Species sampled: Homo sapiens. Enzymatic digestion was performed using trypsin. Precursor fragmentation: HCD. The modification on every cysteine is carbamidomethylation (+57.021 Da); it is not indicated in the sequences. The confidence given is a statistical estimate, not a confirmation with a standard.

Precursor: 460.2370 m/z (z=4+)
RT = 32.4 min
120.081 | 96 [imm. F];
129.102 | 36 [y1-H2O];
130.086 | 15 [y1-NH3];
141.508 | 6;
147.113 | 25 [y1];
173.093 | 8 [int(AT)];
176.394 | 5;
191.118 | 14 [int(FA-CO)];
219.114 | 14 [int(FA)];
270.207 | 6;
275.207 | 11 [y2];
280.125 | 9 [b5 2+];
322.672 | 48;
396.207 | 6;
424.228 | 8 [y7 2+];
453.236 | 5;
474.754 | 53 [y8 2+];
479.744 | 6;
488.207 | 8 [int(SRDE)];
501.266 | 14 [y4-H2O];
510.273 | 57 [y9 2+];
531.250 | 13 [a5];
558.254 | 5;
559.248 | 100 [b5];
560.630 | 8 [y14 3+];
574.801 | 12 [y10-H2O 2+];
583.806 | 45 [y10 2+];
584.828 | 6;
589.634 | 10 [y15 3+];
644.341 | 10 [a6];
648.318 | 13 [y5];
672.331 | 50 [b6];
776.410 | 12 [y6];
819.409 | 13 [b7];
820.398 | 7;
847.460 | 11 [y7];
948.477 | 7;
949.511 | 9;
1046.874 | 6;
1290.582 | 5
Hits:
#1 ASRDEIFATAKEN[+0.9840]EKK (prob. 99%)
Formula: C78H128N22O29 | Mass error: -1.6 ppm | Share of listed intensity explained: 84% | Cleavages seen: 11 of 15 | Protein: Myosin-11 (MYH11, P35749) | Protein positions: 1666-1681 | Organism: Homo sapiens | Precursor neutral mass: 1836.919 Da | Order taken from the database: R3-E5, E12-E14